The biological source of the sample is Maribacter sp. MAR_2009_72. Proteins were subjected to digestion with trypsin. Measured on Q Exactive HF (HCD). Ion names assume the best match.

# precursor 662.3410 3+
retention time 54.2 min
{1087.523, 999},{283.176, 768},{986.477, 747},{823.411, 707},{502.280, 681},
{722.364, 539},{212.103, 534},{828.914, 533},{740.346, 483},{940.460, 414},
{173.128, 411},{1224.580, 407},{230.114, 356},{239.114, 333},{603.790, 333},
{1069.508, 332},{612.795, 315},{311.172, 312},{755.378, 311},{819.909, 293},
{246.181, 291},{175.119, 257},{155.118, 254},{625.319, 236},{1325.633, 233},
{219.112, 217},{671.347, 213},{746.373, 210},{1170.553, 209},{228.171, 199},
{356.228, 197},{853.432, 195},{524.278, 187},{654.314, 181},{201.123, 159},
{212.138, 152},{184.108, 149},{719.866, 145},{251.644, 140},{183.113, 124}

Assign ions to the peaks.
y1 at 175.119 | y4 at 502.280 | y4++ at 251.644 | y6 at 722.364 | y7 at 823.411 | y8 at 986.477 | y9 at 1087.523 | y10 at 1224.580 | y10++ at 612.795 | y11 at 1325.633 | y12++ at 719.866 | y13++ at 755.378 | y14++ at 828.914 | b3 at 230.114 | y9-H2O at 1069.508 | y10-H2O++ at 603.790 | y11-H2O++ at 654.314 | y13-H2O++ at 746.373 | y14-H2O++ at 819.909 | b3-H2O at 212.103 | b4-H2O at 311.172 | TV-CO internal at 173.128 | TV-H2O internal at 183.113 | TV internal at 201.123 | FA internal at 219.112 | TH internal at 239.114

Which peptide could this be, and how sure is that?
AGTVFALTHTYTGYPMVR
Confidence: 90%

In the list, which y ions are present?
y1, y4, y6, y7, y8, y9, y10, y11, y12, y13 and y14.

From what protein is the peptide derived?
Predicted dehydrogenase (SAMN05192540_1347, A0A1H4LME5, Maribacter dokdonensis), residues 129 to 146.

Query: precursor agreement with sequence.
A theoretical m/z of 662.3365 puts the error at +6.8 ppm.